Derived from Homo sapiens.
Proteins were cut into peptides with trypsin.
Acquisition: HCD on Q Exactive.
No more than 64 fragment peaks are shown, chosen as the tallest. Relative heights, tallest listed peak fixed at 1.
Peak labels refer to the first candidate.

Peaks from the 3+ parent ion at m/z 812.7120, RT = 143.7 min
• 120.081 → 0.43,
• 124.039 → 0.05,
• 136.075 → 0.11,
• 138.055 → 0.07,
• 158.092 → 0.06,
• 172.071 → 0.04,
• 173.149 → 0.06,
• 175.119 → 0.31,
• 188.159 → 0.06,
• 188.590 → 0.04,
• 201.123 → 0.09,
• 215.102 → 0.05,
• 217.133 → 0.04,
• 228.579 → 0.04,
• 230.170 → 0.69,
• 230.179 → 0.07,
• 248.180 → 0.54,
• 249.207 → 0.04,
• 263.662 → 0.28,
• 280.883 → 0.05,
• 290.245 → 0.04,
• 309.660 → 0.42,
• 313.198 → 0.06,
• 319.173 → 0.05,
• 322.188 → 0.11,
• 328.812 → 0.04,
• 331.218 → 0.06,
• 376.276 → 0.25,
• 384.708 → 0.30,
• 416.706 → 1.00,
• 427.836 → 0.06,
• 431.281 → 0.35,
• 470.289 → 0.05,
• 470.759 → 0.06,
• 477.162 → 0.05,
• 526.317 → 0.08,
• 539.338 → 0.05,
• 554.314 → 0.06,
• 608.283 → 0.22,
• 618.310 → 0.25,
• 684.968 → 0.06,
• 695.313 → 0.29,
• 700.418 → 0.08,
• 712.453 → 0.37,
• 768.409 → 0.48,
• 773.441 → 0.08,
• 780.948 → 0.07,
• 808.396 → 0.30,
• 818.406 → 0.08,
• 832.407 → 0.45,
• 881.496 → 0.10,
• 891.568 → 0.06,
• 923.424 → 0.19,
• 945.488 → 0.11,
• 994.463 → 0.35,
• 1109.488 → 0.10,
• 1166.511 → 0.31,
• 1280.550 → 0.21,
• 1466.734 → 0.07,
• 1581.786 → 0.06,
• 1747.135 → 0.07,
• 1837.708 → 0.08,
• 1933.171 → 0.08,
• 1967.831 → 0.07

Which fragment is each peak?
* 120.081 = imm F
* 158.092 = y1-NH3
* 175.119 = y1
* 230.170 = whole tag
* 319.173 = y3
* 331.218 = b1
* 608.283 = y6
* 618.310 = b4-CH4SO
* 695.313 = y7
* 808.396 = y8
* 832.407 = b6-CH4SO
* 923.424 = y9
* 945.488 = b7-CH4SO
* 994.463 = y10
* 1109.488 = y11
* 1166.511 = y12
* 1280.550 = y13

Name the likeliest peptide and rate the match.
  [TMT6plex]-TM[Oxidation]GM[Oxidation]VDIFNGDADLSGMTGSR - 0.90

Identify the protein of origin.
Serpin B3 (SERPINB3, P29508), residues 301 to 321.

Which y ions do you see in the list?
y1, y3, y6, y7, y8, y9, y10, y11, y12 and y13.

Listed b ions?
b1.